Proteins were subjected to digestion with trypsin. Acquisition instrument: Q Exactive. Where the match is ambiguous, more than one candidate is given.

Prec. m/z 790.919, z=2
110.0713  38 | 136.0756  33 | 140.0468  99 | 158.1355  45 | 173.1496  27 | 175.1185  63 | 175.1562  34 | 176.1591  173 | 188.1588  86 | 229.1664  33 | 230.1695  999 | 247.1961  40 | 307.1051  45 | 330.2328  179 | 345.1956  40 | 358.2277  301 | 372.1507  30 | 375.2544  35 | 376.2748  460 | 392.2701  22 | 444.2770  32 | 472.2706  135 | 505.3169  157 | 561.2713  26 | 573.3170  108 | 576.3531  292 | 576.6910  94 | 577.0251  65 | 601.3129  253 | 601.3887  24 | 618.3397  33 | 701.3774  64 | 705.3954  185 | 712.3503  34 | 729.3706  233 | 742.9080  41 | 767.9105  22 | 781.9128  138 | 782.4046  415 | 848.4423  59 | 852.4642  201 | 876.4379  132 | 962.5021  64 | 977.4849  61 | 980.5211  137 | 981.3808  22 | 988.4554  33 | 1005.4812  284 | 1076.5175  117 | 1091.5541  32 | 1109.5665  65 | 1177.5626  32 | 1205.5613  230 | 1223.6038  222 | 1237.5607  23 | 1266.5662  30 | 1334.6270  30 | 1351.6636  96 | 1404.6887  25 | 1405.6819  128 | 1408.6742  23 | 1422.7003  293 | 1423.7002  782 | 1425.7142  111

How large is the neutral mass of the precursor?
The expression (m/z − 1.00728) × 2 evaluates to 1579.823 Da.

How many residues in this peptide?
Its length is 9 residues.

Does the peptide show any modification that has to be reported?
Yes. On the peptide: a TMT 6/10/11-plex tag on the N-terminus and a TMT 6/10/11-plex tag on K9.

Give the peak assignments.
376.2748 y1 +K[TMT6plex] | 505.3169 y2 +E | 576.3531 y3 +A | 705.3954 y4 +E | 852.4642 y5 +F | 980.5211 y6 +Q | 1109.5665 y7 +E | 1223.6038 y8 +N | 358.2277 b1 +[TMT6plex]-Q | 472.2706 b2 +N | 601.3129 b3 +E | 729.3706 b4 +Q | 876.4379 b5 +F | 1005.4812 b6 +E | 1076.5175 b7 +A | 1205.5613 b8 +E | 1091.5541 y7-H2O | 712.3503 b4-NH3 | 988.4554 b6-NH3 | 330.2328 a1 | 444.2770 a2 | 573.3170 a3 | 701.3774 a4 | 848.4423 a5 | 977.4849 a6 | 1177.5626 a8 | 781.9128 prec-H2O 2+ | 782.4046 prec-NH3 2+ | 372.1507 internal-NEQ | 230.1695 intact tag

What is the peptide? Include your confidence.
[TMT6plex]-QNEQFEAEK[TMT6plex], probability 99%

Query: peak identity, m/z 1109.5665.
At m/z 1109.5665: y7, corresponding to the last 7 residues (EQFEAEK), charge 1+.